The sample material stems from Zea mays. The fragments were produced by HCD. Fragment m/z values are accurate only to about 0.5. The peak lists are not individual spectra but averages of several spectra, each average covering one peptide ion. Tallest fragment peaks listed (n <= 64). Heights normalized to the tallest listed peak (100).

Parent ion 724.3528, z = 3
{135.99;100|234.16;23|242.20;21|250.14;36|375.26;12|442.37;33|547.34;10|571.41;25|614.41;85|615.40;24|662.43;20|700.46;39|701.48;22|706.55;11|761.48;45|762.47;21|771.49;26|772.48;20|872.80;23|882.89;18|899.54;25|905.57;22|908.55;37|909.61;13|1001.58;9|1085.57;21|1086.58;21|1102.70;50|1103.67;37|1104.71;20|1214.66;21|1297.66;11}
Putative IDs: {"DLYGNVVLSGGSTM[Oxidation]FPGIGDR": 0.90}
Mods: oxidation on M14
Stretches of unproven order: D1-V6, V7-L8, S9-T13, M14-F15, P16-R21
Ion assignments: {"immonium Y": 135.99, "y6": 614.41, "y7 or b7": 761.48, "y8": 908.55, "y4-H2O": 442.37, "y6+i": 615.40, "b6": 662.43, "y8+i": 909.61, "b3-NH3": 375.26, "y13": 1297.66, "b10-NH3": 1001.58}